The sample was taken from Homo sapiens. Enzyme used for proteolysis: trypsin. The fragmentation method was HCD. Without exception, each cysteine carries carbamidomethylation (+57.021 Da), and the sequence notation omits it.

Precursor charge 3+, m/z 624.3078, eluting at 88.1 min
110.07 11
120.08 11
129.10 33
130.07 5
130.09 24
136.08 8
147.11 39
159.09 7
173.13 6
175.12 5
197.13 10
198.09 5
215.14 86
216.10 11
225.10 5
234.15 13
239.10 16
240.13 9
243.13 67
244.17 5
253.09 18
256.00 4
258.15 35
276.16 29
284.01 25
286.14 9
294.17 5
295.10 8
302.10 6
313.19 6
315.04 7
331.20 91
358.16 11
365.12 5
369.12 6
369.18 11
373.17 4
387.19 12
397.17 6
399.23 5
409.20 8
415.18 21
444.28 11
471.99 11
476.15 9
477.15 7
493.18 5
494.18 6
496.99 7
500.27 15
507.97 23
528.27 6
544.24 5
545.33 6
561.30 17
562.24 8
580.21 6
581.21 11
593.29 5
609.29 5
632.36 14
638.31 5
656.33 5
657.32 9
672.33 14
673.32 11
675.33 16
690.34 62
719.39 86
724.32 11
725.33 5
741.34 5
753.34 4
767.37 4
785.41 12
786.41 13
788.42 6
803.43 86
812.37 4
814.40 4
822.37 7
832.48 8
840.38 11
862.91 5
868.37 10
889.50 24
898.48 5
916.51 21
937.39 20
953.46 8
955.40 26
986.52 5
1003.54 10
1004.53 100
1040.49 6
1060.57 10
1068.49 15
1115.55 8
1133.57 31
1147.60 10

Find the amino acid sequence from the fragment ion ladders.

A precursor at m/z 624.3078 with charge 3+ means a neutral mass of 1869.902 Da.

Reading the y ions from the C-terminus, with water plus a proton (19.018) as the start:
y1 147.11: +128.09 = K
y2 276.16: +129.05 = E
y4 561.30: +285.14 = a gap, perhaps E + R, or V + W
y5 690.34: +129.04 = E
y6 803.43: +113.09 = L/I
y7 916.51: +113.08 = L/I
y8 1003.54: +87.03 = S
y9 1060.57: +57.03 = G
y10 1147.60: +87.03 = S
Subtract the last y ion from the whole peptide (MH+): 723.31 = a gap, left open

b ions: N-terminus first, starting mass one proton (1.007):
b2 253.09: +252.08 = a gap, perhaps D + H
b3 409.20: +156.11 = R
b5 724.32: +315.12 = a gap, perhaps E + W
b7 868.37: +144.05 = a gap, perhaps G + S
b8 955.40: +87.03 = S
b9 1068.49: +113.09 = L/I

Result: (252.08 Da)R(315.12 Da)SGSLLE(285.14 Da)EK, incomplete where a mass is shown. L stands for leucine or isoleucine, which have the same mass.

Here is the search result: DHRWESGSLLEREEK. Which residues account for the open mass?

252.08 = DH (calculated 252.086)
315.12 = WE (calculated 315.122)
285.14 = RE (calculated 285.144)
Peptide mass: 1869.897 Da (calculated).

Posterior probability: 0.99
Peak assignments:
110.07 imm H
129.10 y1-H2O
130.07 y2-NH3++
130.09 y1-NH3
147.11 y1
159.09 imm W
225.10 a2
253.09 b2
258.15 y2-H2O
276.16 y2
387.19 y3-H2O
397.17 b6-H2O++
409.20 b3
544.24 int(EREE)
561.30 y4
609.29 int(HRWE)
672.33 y5-H2O
673.32 y5-NH3
690.34 y5
724.32 b5
785.41 y6-H2O
803.43 y6
840.38 a7
862.91 b14++
868.37 b7
916.51 y7
937.39 b8-H2O
955.40 b8
986.52 y8-NH3
1003.54 y8
1040.49 a9
1060.57 y9
1068.49 b9
1147.60 y10
Likely co-fragmented peptide: IEDGISSTLPSK, 2+, precursor 623.83. Ions: y2 234.15, b2 243.13, y3 331.20, b3 358.16, b4 415.18, y4 444.28, b5 528.27, y5 545.33, y6 632.36, y7 719.39, y8 832.48, y9 889.50, y10 1004.53, y11 1133.57